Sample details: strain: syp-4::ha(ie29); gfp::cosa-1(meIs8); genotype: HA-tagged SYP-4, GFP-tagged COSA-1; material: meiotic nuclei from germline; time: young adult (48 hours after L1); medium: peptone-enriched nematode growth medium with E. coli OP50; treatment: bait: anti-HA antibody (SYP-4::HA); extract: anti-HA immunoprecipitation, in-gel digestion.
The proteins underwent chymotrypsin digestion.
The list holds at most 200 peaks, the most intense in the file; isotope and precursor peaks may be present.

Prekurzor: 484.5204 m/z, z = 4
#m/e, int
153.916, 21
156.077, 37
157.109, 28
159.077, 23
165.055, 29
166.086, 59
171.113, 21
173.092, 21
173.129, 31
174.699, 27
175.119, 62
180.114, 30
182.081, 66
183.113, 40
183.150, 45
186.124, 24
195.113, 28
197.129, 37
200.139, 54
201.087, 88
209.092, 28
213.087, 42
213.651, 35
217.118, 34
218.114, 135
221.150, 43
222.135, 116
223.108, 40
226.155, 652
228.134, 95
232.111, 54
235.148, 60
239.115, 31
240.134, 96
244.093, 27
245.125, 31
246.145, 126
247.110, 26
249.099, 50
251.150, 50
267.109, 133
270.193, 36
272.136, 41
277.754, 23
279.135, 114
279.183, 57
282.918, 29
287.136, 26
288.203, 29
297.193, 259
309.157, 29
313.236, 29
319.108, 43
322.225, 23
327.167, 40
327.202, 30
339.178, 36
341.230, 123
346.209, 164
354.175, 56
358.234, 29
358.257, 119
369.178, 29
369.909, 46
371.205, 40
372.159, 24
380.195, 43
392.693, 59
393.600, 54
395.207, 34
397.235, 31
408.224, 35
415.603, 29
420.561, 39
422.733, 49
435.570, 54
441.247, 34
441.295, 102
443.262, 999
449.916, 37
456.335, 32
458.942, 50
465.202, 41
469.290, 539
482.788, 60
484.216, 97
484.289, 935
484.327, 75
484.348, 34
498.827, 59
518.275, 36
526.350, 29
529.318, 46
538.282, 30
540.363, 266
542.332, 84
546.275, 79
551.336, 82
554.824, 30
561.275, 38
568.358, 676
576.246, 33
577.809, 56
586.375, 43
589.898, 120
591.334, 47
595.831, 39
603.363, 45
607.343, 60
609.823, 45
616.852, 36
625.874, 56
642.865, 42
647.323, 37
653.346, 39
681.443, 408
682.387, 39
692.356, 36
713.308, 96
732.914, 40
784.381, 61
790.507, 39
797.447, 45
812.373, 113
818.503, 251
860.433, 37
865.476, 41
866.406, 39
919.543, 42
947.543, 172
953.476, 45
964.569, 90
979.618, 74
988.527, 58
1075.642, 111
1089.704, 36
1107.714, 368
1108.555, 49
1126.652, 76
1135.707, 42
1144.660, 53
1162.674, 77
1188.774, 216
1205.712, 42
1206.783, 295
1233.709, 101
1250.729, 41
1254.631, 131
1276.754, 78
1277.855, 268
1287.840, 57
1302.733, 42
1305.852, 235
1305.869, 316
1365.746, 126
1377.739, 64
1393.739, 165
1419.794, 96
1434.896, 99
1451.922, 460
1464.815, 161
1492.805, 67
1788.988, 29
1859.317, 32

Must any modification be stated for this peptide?
Yes, specifically carbamidomethylation on C12.

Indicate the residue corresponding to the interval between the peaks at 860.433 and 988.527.
Gap 128.094: lysine (K), residue mass 128.095.

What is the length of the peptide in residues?
17 amino acid residues.

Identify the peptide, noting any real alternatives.
RLAQVIHEKSAC[Carbamidomethyl]VPKAQ - 0.99

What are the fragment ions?
443.262: y4; 568.358: b5; 469.290: b4; 681.443: b6; 540.363: a5; 297.193: int(PKA); 818.503: b7; 947.543: b8; 1393.739: b12; 346.209: y3; 1464.815: a13; 218.114: y2; 1254.631: y11; 1365.746: a12; 341.230: b3; 222.135: y4^2+; 1075.642: b9; 441.295: a4; 1233.709: b11; 201.087: y2-NH3; 542.332: y5; 551.336: b5-NH3; 1162.674: b10; 1492.805: b13; 235.148: b4^2+; 988.527: y9; 1144.660: b10-H2O; 529.318: b9-H2O^2+; 319.108: int(SAC[Carbamidomethyl]); 380.195: int(IHE); 1205.712: a11; 790.507: a7; 860.433: y8; 270.193: b2; 395.207: int(HEK); 313.236: a3; 1788.988: b16

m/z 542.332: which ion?
The annotation at m/z 542.332 is y5, which stands for the last 5 residues (VPKAQ), charge 1+.

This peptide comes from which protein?
Regulator of microtubule dynamics protein 1 (rmd-3, Q17510), residues 38 to 54; it is shared, with other genes numbering 1.

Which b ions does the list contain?
b2, b3, b4, b5, b6, b7, b8, b9, b10, b11, b12, b13 and b16.

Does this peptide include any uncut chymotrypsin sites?
1, on the C-terminal side of L2.